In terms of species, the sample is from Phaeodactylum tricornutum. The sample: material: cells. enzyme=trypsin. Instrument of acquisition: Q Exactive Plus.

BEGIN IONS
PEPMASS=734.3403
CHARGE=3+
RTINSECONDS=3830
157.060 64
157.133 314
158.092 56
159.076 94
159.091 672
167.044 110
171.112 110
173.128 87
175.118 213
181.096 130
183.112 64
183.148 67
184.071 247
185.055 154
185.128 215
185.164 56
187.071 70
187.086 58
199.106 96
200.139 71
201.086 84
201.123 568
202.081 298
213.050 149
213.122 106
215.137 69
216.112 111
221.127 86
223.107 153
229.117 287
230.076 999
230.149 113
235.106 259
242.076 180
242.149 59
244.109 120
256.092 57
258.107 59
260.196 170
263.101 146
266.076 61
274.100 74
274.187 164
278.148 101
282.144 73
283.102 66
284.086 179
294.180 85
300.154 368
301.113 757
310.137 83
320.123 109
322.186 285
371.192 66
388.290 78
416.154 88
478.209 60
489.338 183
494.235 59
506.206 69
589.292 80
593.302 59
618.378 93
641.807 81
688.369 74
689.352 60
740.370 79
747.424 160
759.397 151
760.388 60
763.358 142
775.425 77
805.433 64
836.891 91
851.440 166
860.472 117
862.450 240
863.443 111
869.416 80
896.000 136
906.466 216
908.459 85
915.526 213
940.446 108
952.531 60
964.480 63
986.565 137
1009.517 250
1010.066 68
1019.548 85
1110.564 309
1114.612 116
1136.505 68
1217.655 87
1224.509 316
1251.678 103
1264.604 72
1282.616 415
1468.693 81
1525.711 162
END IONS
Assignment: NDAIDFGWD(cam)TFDEETKLK
Certainty: 90%
Modifications: carbamidomethylation on D9
Molecular formula: C98H141N23O35
Explained intensity: 41%
Bond coverage: 14 of 17
Protein: Uncharacterized protein (PTTT1_LOCUS15334, A0A8J9T9Z0)
Residues whose order the peaks leave open: N1-D2, I4-D5, L17-K18
Annotated peaks:
y2 260.20
y3 388.29
y4 489.34
y5 618.38
y6 747.42
y7 862.45
y8 1009.52
y9 1110.56
y10 1282.62
y10^2+ 641.81
y11 1468.69
y12 1525.71
y12^2+ 763.36
y13^2+ 836.89
b2 230.08
b3 301.11
y10-H2O 1264.60
b2-NH3 213.05
b3-H2O 283.10
b3-NH3 284.09
a2 202.08
int DAI 300.15
int DFG 320.12
int GWD(cam) 416.15
imm W 159.09